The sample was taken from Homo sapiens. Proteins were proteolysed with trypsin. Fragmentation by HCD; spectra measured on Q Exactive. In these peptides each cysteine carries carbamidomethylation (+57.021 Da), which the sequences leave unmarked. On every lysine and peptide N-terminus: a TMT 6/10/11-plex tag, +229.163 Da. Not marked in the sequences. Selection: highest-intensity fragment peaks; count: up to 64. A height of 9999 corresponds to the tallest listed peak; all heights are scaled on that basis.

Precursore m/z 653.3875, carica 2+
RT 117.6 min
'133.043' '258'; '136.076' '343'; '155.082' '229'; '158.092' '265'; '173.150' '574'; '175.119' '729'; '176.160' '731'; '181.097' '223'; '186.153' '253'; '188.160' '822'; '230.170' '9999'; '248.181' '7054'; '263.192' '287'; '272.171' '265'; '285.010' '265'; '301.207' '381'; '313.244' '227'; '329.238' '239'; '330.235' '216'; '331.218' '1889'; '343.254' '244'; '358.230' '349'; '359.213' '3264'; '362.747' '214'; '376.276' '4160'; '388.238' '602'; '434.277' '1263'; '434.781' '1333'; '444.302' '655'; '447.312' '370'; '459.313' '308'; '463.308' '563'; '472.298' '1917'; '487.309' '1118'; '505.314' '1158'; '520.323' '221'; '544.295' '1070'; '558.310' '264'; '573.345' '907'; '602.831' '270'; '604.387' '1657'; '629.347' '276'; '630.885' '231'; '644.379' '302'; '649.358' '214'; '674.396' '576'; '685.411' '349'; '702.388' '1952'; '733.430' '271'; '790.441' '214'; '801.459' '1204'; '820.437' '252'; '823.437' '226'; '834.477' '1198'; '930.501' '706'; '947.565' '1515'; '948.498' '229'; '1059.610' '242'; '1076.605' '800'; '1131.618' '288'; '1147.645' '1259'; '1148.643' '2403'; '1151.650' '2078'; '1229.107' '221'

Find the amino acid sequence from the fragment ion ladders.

At charge 2+, a precursor m/z of 653.3875 gives a neutral mass of 1304.760 Da.

The y ions, taken from the C-terminus, build up from water plus a proton (19.018):
y1 376.276: +357.258 = K(+229.16)
y2 505.314: +129.038 = E
y3 604.387: +99.073 = V
y4 733.430: +129.043 = E
y5 834.477: +101.047 = T
y6 947.565: +113.088 = L/I
How far from the last y ion to MH+? 358.20 = E with the terminal +229.16

b-ion ladder, read starting at the N-terminus, from a single proton (1.007):
b1 359.213: +358.206 = E with the terminal +229.16
b2 472.298: +113.085 = L/I
b3 573.345: +101.047 = T
b4 702.388: +129.043 = E
b5 801.459: +99.071 = V
b6 930.501: +129.042 = E
MH+ minus water minus the last b ion: 357.26 = K(+229.16)

Match = ELTEVEK, mass (calc.) = 1304.759 Da. Note that the steps do not separate L from I.

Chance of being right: 0.90
Close rivals: EITEVEK, probability 0.05
Peak annotations (best match):
230.170,tag ion
331.218,a1
359.213,b1
376.276,y1
444.302,a2
472.298,b2
487.309,y2-H2O
505.314,y2
573.345,b3
604.387,y3
644.379,precursor-H2O^2+
674.396,a4
702.388,b4
733.430,y4
801.459,b5
834.477,y5
930.501,b6
947.565,y6